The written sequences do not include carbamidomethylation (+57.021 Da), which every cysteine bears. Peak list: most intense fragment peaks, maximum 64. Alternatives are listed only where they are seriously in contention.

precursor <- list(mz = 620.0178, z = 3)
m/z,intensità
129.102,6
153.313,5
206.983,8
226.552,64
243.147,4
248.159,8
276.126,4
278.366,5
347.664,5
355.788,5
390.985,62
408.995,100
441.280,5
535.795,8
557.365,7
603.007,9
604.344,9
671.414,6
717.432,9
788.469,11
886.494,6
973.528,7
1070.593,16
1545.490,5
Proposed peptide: NKVVYIAPSNTNPLVTK
P(correct): 0.99
Could also be: -
Mods: none
Calculated mass: 1857.0360 Da
Precursor error: -2.4 ppm
Share of listed intensity explained: 27%
Backbone bonds with an ion: 10 of 16
From protein: Branched-chain amino acid ABC transporter substrate-binding protein (CBS1_07660, A0ABX5QSW6)
Order not fixed by the main ion series: N1-K2, N10-T11, P13-V15, T16-K17
Labelled peaks:
| m/z | ion |
|---|---|
| 248.159 | y(2) |
| 557.365 | y(5) |
| 671.414 | y(6) |
| 886.494 | y(8) |
| 973.528 | y(9) |
| 1070.593 | y(10) |
| 535.795 | y(10)(2+) |
| 243.147 | b(2) |
| 441.280 | b(4) |
| 604.344 | b(5) |
| 717.432 | b(6) |
| 788.469 | b(7) |
| 129.102 | y(1)-H2O |

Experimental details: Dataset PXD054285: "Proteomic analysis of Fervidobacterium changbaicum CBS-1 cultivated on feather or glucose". Species of origin: Fervidobacterium changbaicum. Bead-beating protein extraction, short SDS-PAGE migration, single band excision, cysteine alkylation, trypsin digestion; Exploris 480 data-dependent acquisition, label-free spectral counting. Recorded for this sample: strain: CBS-1; genome: CP026721. Protein digestion was performed with trypsin. Measured on Orbitrap Exploris 480.